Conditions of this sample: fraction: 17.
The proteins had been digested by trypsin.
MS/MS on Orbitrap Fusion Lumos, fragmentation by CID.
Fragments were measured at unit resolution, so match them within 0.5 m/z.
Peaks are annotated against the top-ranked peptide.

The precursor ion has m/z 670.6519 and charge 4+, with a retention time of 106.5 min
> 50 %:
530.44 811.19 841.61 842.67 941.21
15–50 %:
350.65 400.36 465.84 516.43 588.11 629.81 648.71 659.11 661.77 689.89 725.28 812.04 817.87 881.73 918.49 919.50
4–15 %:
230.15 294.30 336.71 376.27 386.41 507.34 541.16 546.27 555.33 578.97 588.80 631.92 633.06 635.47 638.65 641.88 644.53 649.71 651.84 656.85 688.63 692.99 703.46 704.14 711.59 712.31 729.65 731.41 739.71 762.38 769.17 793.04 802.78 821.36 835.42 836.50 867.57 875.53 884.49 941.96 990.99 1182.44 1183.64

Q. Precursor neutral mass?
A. In daltons, 2678.578, from (m/z − 1.00728) × 4.

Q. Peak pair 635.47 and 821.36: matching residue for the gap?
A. Gap 185.89: tryptophan (W), residue mass 186.08.

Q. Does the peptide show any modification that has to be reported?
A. Yes; a TMT 6/10/11-plex tag on the N-terminus, a TMT 6/10/11-plex tag on K1, a TMT 6/10/11-plex tag on K9 and a TMT 6/10/11-plex tag on K14.

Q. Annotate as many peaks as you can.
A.
- y1, 376.27
- y2, 507.34
- y3, 635.47
- y4, 821.36
- y5, 918.49
- y6 2+, 638.65
- y7 2+, 712.31
- y8 2+, 762.38
- y9 2+, 811.19
- y9 3+, 541.16
- y10 2+, 875.53
- y11 2+, 941.21
- y12 2+, 990.99
- b1 2+, 294.30
- b3 2+, 400.36
- b4 2+, 465.84
- b5 2+, 530.44
- b6 2+, 578.97
- b9 2+, 881.73
- b9 3+, 588.11
- b12 3+, 725.28

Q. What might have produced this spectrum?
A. [TMT6plex]-K[TMT6plex]LVMEPTFK[TMT6plex]PWQMK[TMT6plex]
ID confidence: high
Lower-ranked matches: none found

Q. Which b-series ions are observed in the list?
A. b1, b3, b4, b5, b6, b9 and b12.